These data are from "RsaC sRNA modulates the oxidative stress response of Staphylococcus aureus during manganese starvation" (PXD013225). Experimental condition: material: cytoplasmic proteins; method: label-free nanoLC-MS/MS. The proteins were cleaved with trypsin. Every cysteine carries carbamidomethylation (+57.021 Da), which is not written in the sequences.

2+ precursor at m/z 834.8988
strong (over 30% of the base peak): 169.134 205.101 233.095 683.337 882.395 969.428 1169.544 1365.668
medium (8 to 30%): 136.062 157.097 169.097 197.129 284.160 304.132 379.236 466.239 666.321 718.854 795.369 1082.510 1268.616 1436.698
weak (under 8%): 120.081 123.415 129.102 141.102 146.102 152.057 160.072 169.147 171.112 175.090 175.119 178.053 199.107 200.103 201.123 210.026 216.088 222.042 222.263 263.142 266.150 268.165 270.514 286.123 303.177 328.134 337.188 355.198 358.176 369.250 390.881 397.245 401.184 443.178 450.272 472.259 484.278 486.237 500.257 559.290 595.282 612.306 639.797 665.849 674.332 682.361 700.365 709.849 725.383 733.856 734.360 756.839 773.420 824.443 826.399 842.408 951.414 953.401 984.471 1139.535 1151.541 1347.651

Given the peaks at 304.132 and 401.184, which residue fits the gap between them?
Observed difference: 97.052. Matching residue: proline (P). Residue mass: 97.053.

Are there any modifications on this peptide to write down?
Negative.

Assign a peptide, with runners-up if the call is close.
* TMAPVSLSSEAEYQR (0.99)

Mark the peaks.
int AP-CO 141.102
int AP 169.097
int PV-CO 169.134
y1 175.119
int PV 197.129
int SL 201.123
a2 205.101
b2 233.095
int PVS-H2O 266.150
int APV 268.165
int PVS 284.160
b3-H2O 286.123
y2 303.177
b3 304.132
int APVS 355.198
int PVSL 397.245
b4 401.184
y3 466.239
a5 472.259
int PVSLS 484.278
b5 500.257
y4 595.282
y5 666.321
y12-H2O(2+) 674.332
b7-H2O 682.361
y12(2+) 683.337
b7 700.365
y13-H2O(2+) 709.849
y13(2+) 718.854
y6 795.369
y7 882.395
y8-H2O 951.414
y8 969.428
y9 1082.510
y10-H2O 1151.541
y10 1169.544
y11 1268.616
y12-H2O 1347.651
y12 1365.668
y13 1436.698